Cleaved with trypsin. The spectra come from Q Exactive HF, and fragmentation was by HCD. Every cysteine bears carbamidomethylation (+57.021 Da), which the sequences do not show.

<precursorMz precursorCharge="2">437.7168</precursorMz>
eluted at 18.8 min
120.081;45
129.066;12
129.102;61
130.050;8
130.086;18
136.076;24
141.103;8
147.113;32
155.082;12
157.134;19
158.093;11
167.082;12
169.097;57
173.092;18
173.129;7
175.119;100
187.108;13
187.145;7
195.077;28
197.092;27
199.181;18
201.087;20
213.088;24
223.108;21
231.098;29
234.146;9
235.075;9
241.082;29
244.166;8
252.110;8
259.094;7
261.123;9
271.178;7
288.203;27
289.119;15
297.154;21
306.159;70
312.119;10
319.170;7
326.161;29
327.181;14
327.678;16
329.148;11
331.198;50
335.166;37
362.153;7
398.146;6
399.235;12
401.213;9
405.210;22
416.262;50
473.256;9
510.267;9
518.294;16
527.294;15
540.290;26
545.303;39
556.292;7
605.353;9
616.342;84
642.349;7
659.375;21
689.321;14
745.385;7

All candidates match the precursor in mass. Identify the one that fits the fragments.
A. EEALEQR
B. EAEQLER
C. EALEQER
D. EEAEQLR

EEAEQLR, labeled D. Matched b and y ion counts: 5 for A, 4 for B, 3 for C and 7 for D.

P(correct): 0.99
Peak annotations: 175.119 (y1) | 288.203 (y2) | 416.262 (y3) | 545.303 (y4) | 616.342 (y5) | 745.385 (y6) | 259.094 (b2) | 158.093 (y1-NH3) | 271.178 (y2-NH3) | 399.235 (y3-NH3) | 527.294 (y4-H2O) | 241.082 (b2-H2O) | 312.119 (b3-H2O) | 231.098 (a2) | 329.148 (int. AEQ)